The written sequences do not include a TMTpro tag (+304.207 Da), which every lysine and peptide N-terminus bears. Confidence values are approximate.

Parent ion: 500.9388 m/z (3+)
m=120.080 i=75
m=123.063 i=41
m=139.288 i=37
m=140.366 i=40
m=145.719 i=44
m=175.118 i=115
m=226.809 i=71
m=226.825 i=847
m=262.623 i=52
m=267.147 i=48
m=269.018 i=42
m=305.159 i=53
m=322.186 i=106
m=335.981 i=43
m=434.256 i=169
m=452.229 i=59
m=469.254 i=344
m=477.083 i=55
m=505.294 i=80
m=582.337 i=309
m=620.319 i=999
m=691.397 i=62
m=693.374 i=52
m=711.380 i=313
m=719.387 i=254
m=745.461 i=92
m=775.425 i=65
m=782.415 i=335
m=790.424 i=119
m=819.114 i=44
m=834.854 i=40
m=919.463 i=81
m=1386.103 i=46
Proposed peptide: EADVAEIFFR
Assignment confidence: high, 99%
PTMs: only the fixed ones
Elemental formula: C63[13C]7H106N14[15N]2O20
Precursor error: +0.1 ppm
Matched intensity: 69%
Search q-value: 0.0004
Taxon: Bdellovibrio bacteriovorus
Ions assigned:
m=120.080 i=75 = immonium F
m=123.063 i=41 = ?
m=139.288 i=37 = ?
m=140.366 i=40 = ?
m=145.719 i=44 = ?
m=175.118 i=115 = y1
m=226.809 i=71 = ?
m=226.825 i=847 = ?
m=262.623 i=52 = ?
m=267.147 i=48 = ?
m=269.018 i=42 = ?
m=305.159 i=53 = y2-NH3
m=322.186 i=106 = y2
m=335.981 i=43 = ?
m=434.256 i=169 = b1
m=452.229 i=59 = y3-NH3
m=469.254 i=344 = y3
m=477.083 i=55 = ?
m=505.294 i=80 = b2
m=582.337 i=309 = y4
m=620.319 i=999 = b3
m=691.397 i=62 = a4
m=693.374 i=52 = y5-H2O
m=711.380 i=313 = y5
m=719.387 i=254 = b4
m=745.461 i=92 = ?
m=775.425 i=65 = ?
m=782.415 i=335 = y6
m=790.424 i=119 = b5
m=819.114 i=44 = ?
m=834.854 i=40 = ?
m=919.463 i=81 = b6
m=1386.103 i=46 = ?

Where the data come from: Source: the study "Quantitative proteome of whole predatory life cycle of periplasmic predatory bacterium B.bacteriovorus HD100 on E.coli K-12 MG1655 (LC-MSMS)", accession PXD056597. The sample analysed here came from Bdellovibrio bacteriovorus HD100. Digestion protease: trypsin. Analysis was carried out on Orbitrap Fusion Lumos.